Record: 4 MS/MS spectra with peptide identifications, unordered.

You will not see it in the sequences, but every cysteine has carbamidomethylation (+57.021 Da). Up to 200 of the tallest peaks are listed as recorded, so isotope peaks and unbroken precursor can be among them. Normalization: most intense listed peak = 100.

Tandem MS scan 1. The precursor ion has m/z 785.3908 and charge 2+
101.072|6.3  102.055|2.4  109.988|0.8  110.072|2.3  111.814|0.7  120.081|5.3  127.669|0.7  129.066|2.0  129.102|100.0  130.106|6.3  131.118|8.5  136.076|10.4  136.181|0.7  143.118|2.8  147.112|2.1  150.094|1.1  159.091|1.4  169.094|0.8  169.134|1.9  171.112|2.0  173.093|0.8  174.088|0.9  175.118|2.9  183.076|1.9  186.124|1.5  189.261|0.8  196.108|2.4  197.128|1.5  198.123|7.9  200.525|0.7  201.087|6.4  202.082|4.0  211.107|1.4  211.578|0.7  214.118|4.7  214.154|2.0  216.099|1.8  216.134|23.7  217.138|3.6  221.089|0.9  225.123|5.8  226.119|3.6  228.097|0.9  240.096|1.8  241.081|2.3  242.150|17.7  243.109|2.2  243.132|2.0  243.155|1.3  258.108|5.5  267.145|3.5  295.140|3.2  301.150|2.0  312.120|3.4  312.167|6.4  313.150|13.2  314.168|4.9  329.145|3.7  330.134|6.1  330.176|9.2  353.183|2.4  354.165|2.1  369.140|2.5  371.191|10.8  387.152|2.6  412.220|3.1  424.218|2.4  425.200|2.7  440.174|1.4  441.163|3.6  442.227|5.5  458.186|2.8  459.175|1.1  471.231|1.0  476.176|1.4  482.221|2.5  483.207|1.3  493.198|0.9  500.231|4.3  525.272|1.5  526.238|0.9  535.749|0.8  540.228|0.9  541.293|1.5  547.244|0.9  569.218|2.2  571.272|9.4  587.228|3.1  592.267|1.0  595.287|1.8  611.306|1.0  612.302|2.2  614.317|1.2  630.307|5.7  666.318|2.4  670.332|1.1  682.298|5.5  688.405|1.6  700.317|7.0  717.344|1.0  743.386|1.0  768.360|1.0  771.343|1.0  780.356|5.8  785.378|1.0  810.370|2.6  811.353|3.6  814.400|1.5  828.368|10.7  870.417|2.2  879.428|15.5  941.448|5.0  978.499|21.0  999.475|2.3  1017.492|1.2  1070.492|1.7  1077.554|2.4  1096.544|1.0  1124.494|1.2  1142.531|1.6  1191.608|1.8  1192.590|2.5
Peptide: YSQNVVVNAGESFR
How sure: 0.90
Theoretical neutral mass: 1568.7583 Da
Backbone bonds with an ion: 8 of 13
Organism: Danio rerio
Neutral mass: 1568.767 Da
Residues the ladder does not order: Y1-Q3, G10-F13
Labelled peaks: 175.118 y1 | 595.287 y5 | 666.318 y6 | 780.356 y7 | 879.428 y8 | 978.499 y9 | 1077.554 y10 | 1191.608 y11 | 493.198 b4 | 592.267 b5 | 476.176 b4-NH3 | 785.378 precursor^2 | 101.072 Imm-Q | 102.055 Imm-E | 120.081 Imm-F | 136.076 Imm-Y

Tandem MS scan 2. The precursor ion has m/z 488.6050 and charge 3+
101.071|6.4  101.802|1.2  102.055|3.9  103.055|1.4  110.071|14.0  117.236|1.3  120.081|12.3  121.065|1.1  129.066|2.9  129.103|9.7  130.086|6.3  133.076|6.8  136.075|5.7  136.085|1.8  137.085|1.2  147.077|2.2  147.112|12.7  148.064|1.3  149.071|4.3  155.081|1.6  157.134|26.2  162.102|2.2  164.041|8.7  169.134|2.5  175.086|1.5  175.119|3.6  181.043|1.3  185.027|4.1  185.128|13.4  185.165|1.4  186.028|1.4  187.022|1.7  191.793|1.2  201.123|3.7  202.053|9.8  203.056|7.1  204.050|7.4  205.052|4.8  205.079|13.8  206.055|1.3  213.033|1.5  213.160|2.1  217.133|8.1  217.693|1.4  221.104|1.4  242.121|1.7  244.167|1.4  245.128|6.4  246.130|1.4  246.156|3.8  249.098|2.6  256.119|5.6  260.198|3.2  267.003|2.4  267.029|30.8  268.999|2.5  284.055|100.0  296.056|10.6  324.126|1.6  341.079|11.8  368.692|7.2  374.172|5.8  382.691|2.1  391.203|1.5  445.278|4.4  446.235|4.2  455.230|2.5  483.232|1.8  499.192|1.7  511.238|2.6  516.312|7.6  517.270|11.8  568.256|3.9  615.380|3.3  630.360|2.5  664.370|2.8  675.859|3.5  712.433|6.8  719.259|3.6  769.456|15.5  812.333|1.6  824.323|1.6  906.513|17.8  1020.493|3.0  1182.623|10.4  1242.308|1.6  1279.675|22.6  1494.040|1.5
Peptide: IAPFEHGPVAGQIK
How sure: 0.99
Theoretical neutral mass: 1462.7932 Da
Backbone bonds with an ion: 11 of 13
Organism: Danio rerio
Neutral mass: 1462.793 Da
Residues the ladder does not order: F4-E5, G11-Q12
Labelled peaks: 147.112 y1 | 260.198 y2 | 445.278 y4 | 516.312 y5 | 615.380 y6 | 712.433 y7 | 769.456 y8 | 906.513 y9 | 1182.623 y11 | 1279.675 y12 | 675.859 y13^2 | 185.128 b2 | 129.103 y1-H2O | 130.086 y1-NH3 | 157.134 a2 | 374.172 internal PFE | 101.071 Imm-Q | 102.055 Imm-E | 110.071 Imm-H | 120.081 Imm-F

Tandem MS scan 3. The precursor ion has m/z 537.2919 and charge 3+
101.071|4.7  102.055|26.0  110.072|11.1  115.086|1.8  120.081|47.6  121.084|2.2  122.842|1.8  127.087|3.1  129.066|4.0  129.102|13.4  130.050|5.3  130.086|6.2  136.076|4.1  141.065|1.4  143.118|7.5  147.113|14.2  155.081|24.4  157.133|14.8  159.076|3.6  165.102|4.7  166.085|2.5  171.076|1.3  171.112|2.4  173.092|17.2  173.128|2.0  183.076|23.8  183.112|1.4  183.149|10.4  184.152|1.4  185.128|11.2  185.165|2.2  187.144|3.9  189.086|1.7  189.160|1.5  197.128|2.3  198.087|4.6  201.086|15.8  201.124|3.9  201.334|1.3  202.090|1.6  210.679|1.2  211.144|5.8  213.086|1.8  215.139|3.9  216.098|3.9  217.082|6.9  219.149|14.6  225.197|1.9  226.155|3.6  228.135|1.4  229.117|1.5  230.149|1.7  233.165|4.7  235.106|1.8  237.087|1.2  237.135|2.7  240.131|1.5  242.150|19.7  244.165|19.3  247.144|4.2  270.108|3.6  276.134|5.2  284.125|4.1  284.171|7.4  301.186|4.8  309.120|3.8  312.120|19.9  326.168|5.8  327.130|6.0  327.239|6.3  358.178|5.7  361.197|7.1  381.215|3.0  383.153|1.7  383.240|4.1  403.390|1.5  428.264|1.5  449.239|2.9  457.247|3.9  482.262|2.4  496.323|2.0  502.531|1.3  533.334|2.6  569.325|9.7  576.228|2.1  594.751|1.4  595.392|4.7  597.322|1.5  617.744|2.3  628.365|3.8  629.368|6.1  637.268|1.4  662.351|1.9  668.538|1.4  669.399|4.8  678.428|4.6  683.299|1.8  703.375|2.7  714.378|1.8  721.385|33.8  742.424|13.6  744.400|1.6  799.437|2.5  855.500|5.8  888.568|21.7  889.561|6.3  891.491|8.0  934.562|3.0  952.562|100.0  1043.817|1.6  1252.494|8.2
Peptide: EAEASGLPLM[Oxidation]VIVHK
How sure: 0.99
Theoretical neutral mass: 1608.8545 Da
Backbone bonds with an ion: 10 of 14
Organism: Danio rerio
Neutral mass: 1608.854 Da
Residues the ladder does not order: E1-A2, E3-G6
Labelled peaks: 147.113 y1 | 284.171 y2 | 383.240 y3 | 496.323 y4 | 595.392 y5 | 742.424 y6 | 855.500 y7 | 428.264 y7^2 | 952.562 y8 | 533.334 y9^2 | 201.086 b2 | 129.102 y1-H2O | 130.086 y1-NH3 | 678.428 y6-CH4SO | 888.568 y8-CH4SO | 183.076 b2-H2O | 312.120 b3-H2O | 383.153 b4-H2O | 102.055 a1 | 173.092 a2 | 198.087 internal ASG-H2O | 216.098 internal ASG | 358.178 internal PLM[Oxidation] | 457.247 internal PLM[Oxidation]V | 669.399 internal PLM[Oxidation]VIV | 110.072 Imm-H | 202.090 b2+i

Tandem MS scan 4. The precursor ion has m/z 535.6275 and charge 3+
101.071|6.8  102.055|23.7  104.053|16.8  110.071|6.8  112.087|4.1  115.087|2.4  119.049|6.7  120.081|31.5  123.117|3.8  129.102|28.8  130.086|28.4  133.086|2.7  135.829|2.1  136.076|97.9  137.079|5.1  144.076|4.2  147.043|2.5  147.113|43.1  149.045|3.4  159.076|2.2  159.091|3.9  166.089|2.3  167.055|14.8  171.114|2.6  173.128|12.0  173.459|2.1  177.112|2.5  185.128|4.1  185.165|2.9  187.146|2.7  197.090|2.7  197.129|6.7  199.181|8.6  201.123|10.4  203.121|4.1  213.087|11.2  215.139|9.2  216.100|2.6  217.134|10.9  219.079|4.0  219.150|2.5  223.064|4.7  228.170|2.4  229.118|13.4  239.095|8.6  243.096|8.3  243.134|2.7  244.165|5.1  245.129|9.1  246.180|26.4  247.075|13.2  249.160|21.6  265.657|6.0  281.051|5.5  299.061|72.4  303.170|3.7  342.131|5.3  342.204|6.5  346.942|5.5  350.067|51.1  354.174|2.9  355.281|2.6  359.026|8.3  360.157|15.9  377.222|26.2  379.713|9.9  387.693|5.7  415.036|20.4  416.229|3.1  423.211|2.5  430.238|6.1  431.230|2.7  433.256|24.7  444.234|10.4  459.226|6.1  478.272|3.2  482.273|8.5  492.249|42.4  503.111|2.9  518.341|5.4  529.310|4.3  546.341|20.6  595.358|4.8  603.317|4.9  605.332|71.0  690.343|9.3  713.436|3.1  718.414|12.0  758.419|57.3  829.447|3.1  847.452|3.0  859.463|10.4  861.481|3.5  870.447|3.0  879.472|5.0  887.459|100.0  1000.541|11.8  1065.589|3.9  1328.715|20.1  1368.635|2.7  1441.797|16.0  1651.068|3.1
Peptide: YLRIPDEIIDMVK
How sure: 0.99
Theoretical neutral mass: 1603.8644 Da
Backbone bonds with an ion: 11 of 12
Organism: Danio rerio
Neutral mass: 1603.861 Da
Residues the ladder does not order: P5-D6
Labelled peaks: 147.113 y1 | 246.180 y2 | 377.222 y3 | 492.249 y4 | 605.332 y5 | 303.170 y5^2 | 718.414 y6 | 847.452 y7 | 1328.715 y11 | 1441.797 y12 | 433.256 b3 | 217.134 b3^2 | 546.341 b4 | 758.419 b6 | 379.713 b6^2 | 887.459 b7 | 444.234 b7^2 | 1000.541 b8 | 129.102 y1-H2O | 130.086 y1-NH3 | 228.170 y2-H2O | 829.447 y7-H2O | 416.229 b3-NH3 | 529.310 b4-NH3 | 249.160 a2 | 518.341 a4 | 859.463 a7 | 201.123 internal ID-CO | 213.087 internal PD | 215.139 internal EI-CO | 219.079 internal DM-CO | 229.118 internal ID | 243.134 internal EI | 247.075 internal DM | 342.131 internal PDE | 342.204 internal IID | 360.157 internal IDM | 459.226 internal IDMV | 482.273 internal RIPD | 102.055 Imm-E | 104.053 Imm-M | 112.087 Imm-R-NH3 | 136.076 Imm-Y | 137.079 Imm-Y+i

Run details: The origin of the sample is Danio rerio. The digesting enzyme was trypsin. The spectra were recorded on Q Exactive. Multiply charged fragments may be listed at their singly charged m/z, since the data were charge-deconvoluted.